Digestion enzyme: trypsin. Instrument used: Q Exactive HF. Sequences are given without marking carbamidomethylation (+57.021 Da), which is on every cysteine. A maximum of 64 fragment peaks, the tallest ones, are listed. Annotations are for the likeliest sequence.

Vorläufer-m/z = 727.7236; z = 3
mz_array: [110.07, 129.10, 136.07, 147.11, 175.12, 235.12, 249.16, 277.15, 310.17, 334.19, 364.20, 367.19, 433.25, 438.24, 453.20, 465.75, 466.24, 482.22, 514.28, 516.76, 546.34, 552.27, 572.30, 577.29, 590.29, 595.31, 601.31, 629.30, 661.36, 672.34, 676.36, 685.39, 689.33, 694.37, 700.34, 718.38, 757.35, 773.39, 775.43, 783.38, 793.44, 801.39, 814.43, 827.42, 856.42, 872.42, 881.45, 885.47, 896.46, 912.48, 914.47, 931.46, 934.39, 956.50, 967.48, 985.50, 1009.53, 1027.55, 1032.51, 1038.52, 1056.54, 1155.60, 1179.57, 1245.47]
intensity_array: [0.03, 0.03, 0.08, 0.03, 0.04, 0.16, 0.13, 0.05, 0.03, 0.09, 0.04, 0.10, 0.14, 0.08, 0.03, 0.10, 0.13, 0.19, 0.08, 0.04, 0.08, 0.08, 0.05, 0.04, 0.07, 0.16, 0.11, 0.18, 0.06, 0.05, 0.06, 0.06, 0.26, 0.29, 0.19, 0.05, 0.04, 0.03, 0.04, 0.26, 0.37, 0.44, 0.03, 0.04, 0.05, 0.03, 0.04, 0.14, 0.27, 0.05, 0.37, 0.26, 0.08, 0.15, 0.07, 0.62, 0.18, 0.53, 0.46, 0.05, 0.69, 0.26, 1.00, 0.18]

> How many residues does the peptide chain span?
21 amino acid residues.

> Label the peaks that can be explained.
{"y(1) +K": 147.11, "y(2) +Y": 310.17, "y(3) +G": 367.19, "b(5)": 466.24, "b(6) +Y": 629.30, "b(7) +A": 700.34, "b(8) +T": 801.39, "b(9) +L": 914.47, "b(10) +A": 985.50, "b(11) +A": 1056.54, "b(12) +V": 1155.60, "y(1)-H2O": 129.10, "y(5)-NH3": 577.29, "y(6)-NH3": 676.36, "y(7)-NH3": 775.43, "y(8)-NH3": 912.48, "y(9)-NH3": 1009.53, "b(8)-H2O": 783.38, "b(9)-H2O": 896.46, "b(10)-H2O": 967.48, "b(11)-H2O": 1038.52, "a(5)": 438.24, "a(6)": 601.31, "a(7)": 672.34, "a(8)": 773.39, "int PH": 235.12, "int VPH": 334.19, "int VPHV": 433.25, "int PHVVI": 546.34, "imm. H": 110.07, "imm. Y": 136.07}

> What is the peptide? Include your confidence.
SLGAHYATLAAVPHVVINGYK
Probability: 99%
Could also be: none close

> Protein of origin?
60S acidic ribosomal protein P0 (PPAR00522_LOCUS22097, A0A7S0YXH1, Polytomella parva), residues 228 to 248.

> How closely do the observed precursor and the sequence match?
By calculation the m/z is 727.7320, which means an error of -11.6 ppm.

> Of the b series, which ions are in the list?
b5, b6, b7, b8, b9, b10, b11 and b12.

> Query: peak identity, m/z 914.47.
The ion b(9) accounts for m/z 914.47: the first 9 residues (SLGAHYATL), charge 1+.